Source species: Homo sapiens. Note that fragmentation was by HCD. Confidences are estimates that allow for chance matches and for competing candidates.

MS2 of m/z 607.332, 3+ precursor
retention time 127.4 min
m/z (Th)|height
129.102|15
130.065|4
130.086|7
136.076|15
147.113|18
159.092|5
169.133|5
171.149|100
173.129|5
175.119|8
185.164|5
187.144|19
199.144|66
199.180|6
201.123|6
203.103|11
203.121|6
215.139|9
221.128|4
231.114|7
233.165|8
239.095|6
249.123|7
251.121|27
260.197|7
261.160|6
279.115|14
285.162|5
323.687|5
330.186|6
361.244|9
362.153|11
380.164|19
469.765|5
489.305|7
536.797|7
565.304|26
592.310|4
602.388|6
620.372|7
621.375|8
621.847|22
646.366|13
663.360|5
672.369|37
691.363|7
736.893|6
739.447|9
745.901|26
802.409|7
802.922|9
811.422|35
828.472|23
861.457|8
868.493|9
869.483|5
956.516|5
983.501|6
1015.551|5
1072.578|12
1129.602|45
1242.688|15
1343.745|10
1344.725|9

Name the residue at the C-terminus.
Lysine, K.

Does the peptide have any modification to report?
No.

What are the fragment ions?
- y1 +K, 147.113
- y2 +L, 260.197
- y3 +T, 361.244
- y4 +Q, 489.305
- y5 +L, 602.388
- y6 +H, 739.447
- y7 +E, 868.493
- y8 +F, 1015.551
- y9 +G, 1072.578
- y9²⁺, 536.797
- y10 +G, 1129.602
- y10²⁺, 565.304
- y11 +L, 1242.688
- y11²⁺, 621.847
- y12 +T, 1343.745
- y12²⁺, 672.369
- y13²⁺ +F, 745.901
- y14²⁺ +M, 811.422
- b2 +VV, 199.144
- b3 +M, 330.186
- y1-H2O, 129.102
- y1-NH3, 130.086
- y12-H2O²⁺, 663.360
- y13-H2O²⁺, 736.893
- y14-H2O²⁺, 802.409
- a2, 171.149
- int. TL-CO, 187.144
- int. VM-CO, 203.121
- int. TL, 215.139
- int. FT-CO, 221.128
- int. VM, 231.114
- int. FT, 249.123
- int. MF-CO, 251.121
- int. MF, 279.115
- int. MFT-H2O, 362.153
- int. MFT, 380.164

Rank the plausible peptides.
1. VVMFTLGGFEHLQTLK	very high

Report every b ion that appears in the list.
b2 and b3.

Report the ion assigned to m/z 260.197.
m/z 260.197, ion y2, the last 2 residues (LK), charge 1+.

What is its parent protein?
Striatin-interacting protein 2 (STRIP2, Q9ULQ0), residues 276 to 291.

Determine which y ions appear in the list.
y1, y2, y3, y4, y5, y6, y7, y8, y9, y10, y11, y12, y13 and y14.